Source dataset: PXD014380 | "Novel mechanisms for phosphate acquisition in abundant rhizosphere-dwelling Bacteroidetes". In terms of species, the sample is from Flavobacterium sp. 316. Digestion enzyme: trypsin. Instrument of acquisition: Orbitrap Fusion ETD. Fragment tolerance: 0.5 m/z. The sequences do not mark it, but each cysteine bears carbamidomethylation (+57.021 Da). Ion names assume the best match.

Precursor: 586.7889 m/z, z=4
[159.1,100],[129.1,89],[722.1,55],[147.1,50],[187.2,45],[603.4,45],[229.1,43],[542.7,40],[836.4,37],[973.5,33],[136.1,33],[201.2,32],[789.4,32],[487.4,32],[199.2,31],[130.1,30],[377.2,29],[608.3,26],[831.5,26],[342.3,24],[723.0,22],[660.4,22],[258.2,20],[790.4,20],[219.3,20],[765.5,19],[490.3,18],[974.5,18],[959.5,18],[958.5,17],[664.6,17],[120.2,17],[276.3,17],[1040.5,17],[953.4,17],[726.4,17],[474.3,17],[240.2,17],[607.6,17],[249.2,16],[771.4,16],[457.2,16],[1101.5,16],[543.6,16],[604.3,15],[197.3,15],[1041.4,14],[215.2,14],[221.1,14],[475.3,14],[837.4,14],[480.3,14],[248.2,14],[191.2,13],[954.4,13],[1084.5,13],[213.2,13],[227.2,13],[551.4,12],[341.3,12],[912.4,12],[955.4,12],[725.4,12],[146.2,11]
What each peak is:
129.1	y1-18
147.1	y1
159.1	a2
187.2	b2
258.2	y2-18
276.3	y2
377.2	y3
487.4	y8^2
490.3	y4
551.4	y9^2
660.4	b6
664.6	y11^2
722.1	y12^2
765.5	y6
771.4	b7-18
789.4	b7
836.4	y7
837.4	y7 isotope
973.5	y8
974.5	y8 isotope
1101.5	y9
Plausible peptides:
#1 SVKESEEIDLIQHACDITEK (99%)
Modified residues: only the fixed ones; Elemental formula: C98H162N26O38S; Theoretical neutral mass: 2343.1264 Da; Error: +0.0 ppm; Bonds covered: 13 of 19; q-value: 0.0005; Measured neutral mass: 2343.126 Da; Order not shown by the fragments: S1-V2, K3-E6, C15-D16